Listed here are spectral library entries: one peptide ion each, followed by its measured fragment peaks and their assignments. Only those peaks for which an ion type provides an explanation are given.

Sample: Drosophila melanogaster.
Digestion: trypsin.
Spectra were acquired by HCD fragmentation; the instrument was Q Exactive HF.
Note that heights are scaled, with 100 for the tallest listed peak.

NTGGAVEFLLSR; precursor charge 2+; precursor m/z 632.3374
1048.5803   100% [y(10)]
764.4329   58% [y(6)]
863.5030   41% [y(7)]
216.0984   35% [b(2)]
188.1032   34% [a(2)]
635.3890   30% [y(5)]
991.5611   30% [y(9)]
934.5360   20% [y(8)]
175.1199   14% [y(1)]
488.3183   11% [y(4)]
262.1527   11% [y(2)]
375.2357   9% [y(3)]
746.4166   8% [y(6)-H2O]
120.0813   8% [immonium F]
198.0873   8% [b(2)-H2O]
229.1182   7% [internal VE]
384.1521   7% [b(5)-NH3]
173.1292   6% [internal LS-CO]
201.1239   5% [internal LS]
129.0663   5% [internal GA]
199.0710   5% [b(2)-NH3]
228.1364   5% [internal GAV]
401.1763   5% [b(5)]
483.2256   4% [b(6)-NH3]
273.1198   4% [b(3)]
383.1659   3% [b(5)-H2O]
ID confidence: 0.99

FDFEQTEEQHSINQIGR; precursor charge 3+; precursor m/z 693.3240
787.4439   100% [y(7)]
263.1028   82% [b(2)]
924.5046   77% [y(8)]
761.8696   68% [y(13)-NH3++]
235.1086   60% [a(2)]
706.3525   56% [y(12)++]
908.4373   46% [y(15)++]
587.3245   45% [y(5)]
834.8997   45% [y(14)++]
825.8986   31% [y(14)-H2O++]
966.4572   30% [y(16)++ M+1]
1181.6033   29% [y(10)]
1052.5656   29% [y(9)]
232.1413   28% [y(2)]
761.3707   28% [y(13)-H2O++]
700.4113   27% [y(6)]
277.1207   27% [internal FE]
249.1239   23% [internal FE-CO]
770.3879   22% [y(13)++]
965.9572   18% [y(16)++]
1411.6903   14% [y(12)]
345.2270   12% [y(3)]
1310.6616   12% [y(11)]
647.3198   11% [y(11)-NH3++]
655.8248   11% [y(11)++]
175.1191   10% [y(1)]
ID confidence: 0.99

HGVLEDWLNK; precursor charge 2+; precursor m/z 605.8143
86.0973   100% [immonium L/I]
110.0721   96% [immonium H]
129.1030   61% [y(1)-H2O]
261.1564   51% [y(2)]
651.3114   48% [b(6)]
147.1133   45% [y(1)]
195.0884   43% [b(2)]
837.3882   34% [b(7)]
294.1563   30% [b(3)]
84.0817   29% [immonium K-NH3]
228.1349   28% [internal LN]
1073.5640   27% [y(9)]
130.0869   25% [y(1)-NH3]
560.3209   22% [y(4)]
159.0921   19% [immonium W]
950.4763   18% [b(8)]
917.4767   18% [y(7)]
407.2421   16% [b(4)]
244.1303   16% [y(2)-NH3]
536.2839   15% [b(5)]
276.1468   14% [b(3)-H2O]
1016.5434   11% [y(8)]
374.2393   11% [y(3)]
922.4860   10% [a(8)]
84.0455   9% [immonium E-H2O]
675.3469   7% [y(5)]
633.3054   7% [b(6)-H2O]
804.3952   7% [y(6)]
ID confidence: 0.99

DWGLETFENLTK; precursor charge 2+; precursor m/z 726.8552
1151.5990   100% [y(10)]
274.1189   90% [a(2)]
359.1349   82% [b(3)]
981.4901   75% [y(8)]
852.4480   53% [y(7)]
302.1129   43% [b(2)]
751.3962   24% [y(6)]
284.1041   23% [b(2)-H2O]
604.3336   23% [y(5)]
475.2901   23% [y(4)]
1094.5723   19% [y(9)]
248.1616   14% [y(2)]
143.1183   11% [internal GL-CO]
963.4714   11% [y(8)-H2O]
147.1131   11% [y(1)]
1133.5935   11% [y(10)-H2O]
159.0916   10% [immonium W]
171.1129   9% [internal GL]
1134.5829   9% [y(10)-NH3]
361.2438   9% [y(3)]
120.0808   8% [immonium F]
391.1638   8% [internal FEN]
492.2122   7% [internal TFEN]
ID confidence: 0.99